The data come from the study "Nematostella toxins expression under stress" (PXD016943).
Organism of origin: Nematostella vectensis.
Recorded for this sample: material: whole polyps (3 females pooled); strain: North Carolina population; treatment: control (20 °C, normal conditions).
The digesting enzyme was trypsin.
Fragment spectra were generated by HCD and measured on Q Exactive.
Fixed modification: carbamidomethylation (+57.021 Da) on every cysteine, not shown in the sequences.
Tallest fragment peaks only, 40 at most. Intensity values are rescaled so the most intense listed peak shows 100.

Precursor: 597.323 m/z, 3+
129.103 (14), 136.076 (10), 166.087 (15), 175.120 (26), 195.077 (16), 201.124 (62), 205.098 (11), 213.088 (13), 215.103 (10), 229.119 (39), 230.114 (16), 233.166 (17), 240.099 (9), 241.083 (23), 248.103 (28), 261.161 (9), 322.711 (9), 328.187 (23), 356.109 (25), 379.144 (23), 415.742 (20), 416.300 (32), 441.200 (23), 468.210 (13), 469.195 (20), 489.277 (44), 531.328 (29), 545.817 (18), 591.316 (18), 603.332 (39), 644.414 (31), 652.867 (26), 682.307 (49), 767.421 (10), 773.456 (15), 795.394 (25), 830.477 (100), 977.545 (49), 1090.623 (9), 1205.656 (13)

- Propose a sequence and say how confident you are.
  QEDLVDLFGELDKIR (0.99)

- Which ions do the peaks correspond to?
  {"y7": 830.477, "internal DL-CO": 201.124, "y8": 977.545, "b6-H2O": 682.307, "y8 2+": 489.277, "y10 2+": 603.332, "internal DL": 229.119, "y3": 416.300, "y5": 644.414, "y4": 531.328, "y11 2+": 652.867, "y1": 175.120, "b7-H2O": 795.394, "b3-NH3": 356.109, "b2-NH3": 241.083, "internal DLV": 328.187, "b4-NH3": 469.195, "y7 2+": 415.742, "parent-H2O 3+": 591.316, "y9 2+": 545.817, "internal LF-CO": 233.166, "a2": 230.114, "y6": 773.456, "y10": 1205.656, "b4-H2O": 468.210, "internal FG": 205.098, "internal VD": 215.103, "b2-H2O": 240.099, "y9": 1090.623, "y5 2+": 322.711, "internal LF": 261.161}

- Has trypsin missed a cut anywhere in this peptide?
  Uncut after K13; total 1.

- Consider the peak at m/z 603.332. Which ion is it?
  The signal at m/z 603.332 corresponds to y10 2+, namely the last 10 residues (DLFGELDKIR), charge 2+.

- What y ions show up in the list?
  y1, y3, y4, y5, y6, y7, y8, y9, y10 and y11.